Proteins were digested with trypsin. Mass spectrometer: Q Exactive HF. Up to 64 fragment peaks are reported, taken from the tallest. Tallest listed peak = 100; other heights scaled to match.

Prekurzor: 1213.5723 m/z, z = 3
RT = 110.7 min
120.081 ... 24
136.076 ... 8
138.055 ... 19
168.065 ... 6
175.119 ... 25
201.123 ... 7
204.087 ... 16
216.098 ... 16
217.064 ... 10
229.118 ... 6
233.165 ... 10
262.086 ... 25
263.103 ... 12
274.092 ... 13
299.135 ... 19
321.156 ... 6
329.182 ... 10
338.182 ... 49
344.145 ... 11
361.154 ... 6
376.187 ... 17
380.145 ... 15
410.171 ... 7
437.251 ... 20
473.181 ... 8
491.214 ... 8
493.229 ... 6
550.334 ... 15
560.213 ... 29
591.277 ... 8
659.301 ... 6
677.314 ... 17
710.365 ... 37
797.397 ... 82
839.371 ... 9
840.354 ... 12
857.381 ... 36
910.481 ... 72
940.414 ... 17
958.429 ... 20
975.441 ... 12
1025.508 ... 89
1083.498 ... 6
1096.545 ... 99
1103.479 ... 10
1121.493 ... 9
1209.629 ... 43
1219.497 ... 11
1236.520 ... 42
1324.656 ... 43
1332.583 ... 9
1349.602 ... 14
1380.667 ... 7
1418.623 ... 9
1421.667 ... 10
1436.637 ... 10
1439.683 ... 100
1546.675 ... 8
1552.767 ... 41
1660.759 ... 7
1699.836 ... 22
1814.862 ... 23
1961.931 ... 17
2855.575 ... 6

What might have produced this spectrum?
M(+15.99)NPNSPSITYDISQLFDFIDDLADLSC(+57.02)LVYR
How sure: 99%

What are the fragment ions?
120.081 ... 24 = Imm-F
136.076 ... 8 = Imm-Y
138.055 ... 19 = ?
168.065 ... 6 = ?
175.119 ... 25 = y1
201.123 ... 7 = int SI
204.087 ... 16 = ?
216.098 ... 16 = int SQ
217.064 ... 10 = ?
229.118 ... 6 = int DI
233.165 ... 10 = ?
262.086 ... 25 = b2
263.103 ... 12 = int FD
274.092 ... 13 = ?
299.135 ... 19 = int PNS
321.156 ... 6 = y2-NH3
329.182 ... 10 = int ISQ
338.182 ... 49 = y2
344.145 ... 11 = int IDD
361.154 ... 6 = int LSC(+57.02)
376.187 ... 17 = int LFD
380.145 ... 15 = int TYD
410.171 ... 7 = int FDF
437.251 ... 20 = y3
473.181 ... 8 = b4
491.214 ... 8 = int DFID
493.229 ... 6 = int ITYD
550.334 ... 15 = y4
560.213 ... 29 = b5
591.277 ... 8 = ?
659.301 ... 6 = ?
677.314 ... 17 = int PSITYD
710.365 ... 37 = y5
797.397 ... 82 = y6
839.371 ... 9 = b8-H2O
840.354 ... 12 = b8-NH3
857.381 ... 36 = b8
910.481 ... 72 = y7
940.414 ... 17 = b9-H2O
958.429 ... 20 = b9
975.441 ... 12 = ?
1025.508 ... 89 = y8
1083.498 ... 6 = ?
1096.545 ... 99 = y9
1103.479 ... 10 = b10-H2O
1121.493 ... 9 = b10
1209.629 ... 43 = y10
1219.497 ... 11 = b11-NH3
1236.520 ... 42 = b11
1324.656 ... 43 = y11
1332.583 ... 9 = b12-NH3
1349.602 ... 14 = b12
1380.667 ... 7 = ?
1418.623 ... 9 = b13-H2O
1421.667 ... 10 = y12-H2O
1436.637 ... 10 = b13
1439.683 ... 100 = y12
1546.675 ... 8 = b14-H2O
1552.767 ... 41 = y13
1660.759 ... 7 = b15-NH3
1699.836 ... 22 = y14
1814.862 ... 23 = y15
1961.931 ... 17 = y16
2855.575 ... 6 = ?

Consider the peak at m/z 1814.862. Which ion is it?
The m/z 1814.862 peak is y15, meaning the last 15 residues (DFIDDLADLSCLVYR), charge 1+.

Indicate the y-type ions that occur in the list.
y1, y2, y3, y4, y5, y6, y7, y8, y9, y10, y11, y12, y13, y14, y15 and y16.

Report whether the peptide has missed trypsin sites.
It has none.